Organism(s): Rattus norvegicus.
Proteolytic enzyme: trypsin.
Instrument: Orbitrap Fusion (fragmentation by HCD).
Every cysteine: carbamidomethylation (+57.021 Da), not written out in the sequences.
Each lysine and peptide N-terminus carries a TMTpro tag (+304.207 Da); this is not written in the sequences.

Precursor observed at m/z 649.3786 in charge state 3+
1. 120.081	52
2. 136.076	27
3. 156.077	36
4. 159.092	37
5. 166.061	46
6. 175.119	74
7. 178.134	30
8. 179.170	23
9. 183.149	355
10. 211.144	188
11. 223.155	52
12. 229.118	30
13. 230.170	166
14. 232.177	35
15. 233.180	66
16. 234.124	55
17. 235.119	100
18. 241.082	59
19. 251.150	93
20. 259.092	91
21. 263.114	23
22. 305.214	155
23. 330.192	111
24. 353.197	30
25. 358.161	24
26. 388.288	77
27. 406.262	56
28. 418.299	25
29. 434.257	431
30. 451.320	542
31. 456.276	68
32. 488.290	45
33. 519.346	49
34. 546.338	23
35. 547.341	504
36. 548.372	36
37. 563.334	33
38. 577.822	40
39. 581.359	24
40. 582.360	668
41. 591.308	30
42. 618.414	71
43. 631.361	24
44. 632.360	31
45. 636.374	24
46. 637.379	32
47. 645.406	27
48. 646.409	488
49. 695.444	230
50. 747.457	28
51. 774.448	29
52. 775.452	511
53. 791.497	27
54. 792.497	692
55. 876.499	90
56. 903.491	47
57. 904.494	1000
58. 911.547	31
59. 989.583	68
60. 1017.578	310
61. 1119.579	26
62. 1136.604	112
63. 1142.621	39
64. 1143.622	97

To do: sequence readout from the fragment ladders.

Precursor m/z 649.3786, charge 3+, neutral mass 1945.114 Da.

Beginning at water plus a proton (19.018), read the y ions from the C-terminus:
y1 451.320: +432.302 = K(+304.21)
y2 582.360: +131.040 = M
y3 695.444: +113.084 = L/I
y4 792.497: +97.053 = P
Subtracting the last y ion from MH+: 1153.62 = a gap, left open

b series, N-terminal residue first, counted from a proton (1.007):
b1 434.257: +433.250 = E with the terminal +304.21
b2 547.341: +113.084 = L/I
b3 646.409: +99.068 = V
b4 775.452: +129.043 = E
b5 904.494: +129.042 = E
b6 1017.578: +113.084 = L/I

From b 1017.578, y 792.497 and the neutral mass: 137.05 = H

Matched to ELVEELHPLMK, 1945.120 Da calc. The steps do not tell L from I, so the letters chosen there are not shown by the ladders.

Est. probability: 99%
Fragment ions: PL-CO internal = 183.149, PL internal = 211.144, LH-CO internal = 223.155, VE internal = 229.118, HP internal = 235.119, EE-H2O internal = 241.082, LH internal = 251.150, EE internal = 259.092, whole tag = 305.214, VEE internal = 358.161, a1 = 406.262, b1 = 434.257, y1 = 451.320, a2 = 519.346, b2 = 547.341, b7++ = 577.822, y2 = 582.360, a3 = 618.414, b3 = 646.409, y3 = 695.444, a4 = 747.457, b4 = 775.452, y4 = 792.497, a5 = 876.499, b5 = 904.494, a6 = 989.583, b6 = 1017.578